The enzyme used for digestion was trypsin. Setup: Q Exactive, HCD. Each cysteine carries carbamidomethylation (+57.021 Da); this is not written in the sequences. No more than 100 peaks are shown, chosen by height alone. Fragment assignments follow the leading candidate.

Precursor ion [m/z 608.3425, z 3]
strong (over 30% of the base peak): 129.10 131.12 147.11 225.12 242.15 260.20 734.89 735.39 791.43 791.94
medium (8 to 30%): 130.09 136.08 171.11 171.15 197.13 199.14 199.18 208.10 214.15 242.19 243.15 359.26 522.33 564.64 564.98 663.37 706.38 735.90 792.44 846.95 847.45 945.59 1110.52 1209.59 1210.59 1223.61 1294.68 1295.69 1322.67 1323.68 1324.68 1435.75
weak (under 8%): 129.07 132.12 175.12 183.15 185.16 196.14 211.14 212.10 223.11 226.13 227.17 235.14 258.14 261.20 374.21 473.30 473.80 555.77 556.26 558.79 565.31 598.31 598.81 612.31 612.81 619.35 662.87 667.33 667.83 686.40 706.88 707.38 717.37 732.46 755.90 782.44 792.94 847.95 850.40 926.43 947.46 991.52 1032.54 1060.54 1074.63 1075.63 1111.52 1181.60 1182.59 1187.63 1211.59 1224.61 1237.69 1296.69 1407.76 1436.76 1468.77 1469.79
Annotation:
| m/z | ion |
|---|---|
| 147.11 | y1 +K |
| 260.20 | y2 +L |
| 359.26 | y3 +V |
| 522.33 | y4 +Y |
| 732.46 | y6 +PI |
| 945.59 | y8 +GR |
| 473.30 | y8^2+ |
| 1074.63 | y9 +E |
| 1237.69 | y10 +Y |
| 619.35 | y10^2+ |
| 662.87 | y11^2+ +S |
| 706.38 | y12^2+ +S |
| 1468.77 | y13 +G |
| 734.89 | y13^2+ |
| 791.43 | y14^2+ +I |
| 242.15 | b2 +LQ |
| 129.10 | y1-H2O |
| 130.09 | y1-NH3 |
| 242.19 | y2-H2O |
| 782.44 | y14-H2O^2+ |
| 846.95 | y15-NH3^2+ |
| 225.12 | b2-NH3 |
| 214.15 | a2 |
| 171.11 | internal IG |
| 183.15 | internal PI-CO |
| 211.14 | internal PI |
| 258.14 | internal IGS |
| 374.21 | internal PIY |
| 136.08 | imm. Y |
| 226.13 | b2-NH3 13C |
| 243.15 | b2 13C |
| 261.20 | y2 13C |
| 663.37 | y11^2+ 13C |
| 706.88 | y12^2+ 13C |
| 707.38 | y12^2+ 13C2 |
| 735.39 | y13^2+ 13C |
| 735.90 | y13^2+ 13C2 |
| 791.94 | y14^2+ 13C |
| 792.44 | y14^2+ 13C2 |
| 792.94 | y14^2+ 13C3 |
| 847.45 | y15-NH3^2+ 13C |
| 847.95 | y15-NH3^2+ 13C2 |
| 1075.63 | y9 13C |
Possible peptides:
1. LQIGSSYEGRPIYVLK (0.99)
Monoisotopic mass: 1821.9989 Da
Error: +3.7 ppm
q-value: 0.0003
Precursor neutral mass: 1822.006 Da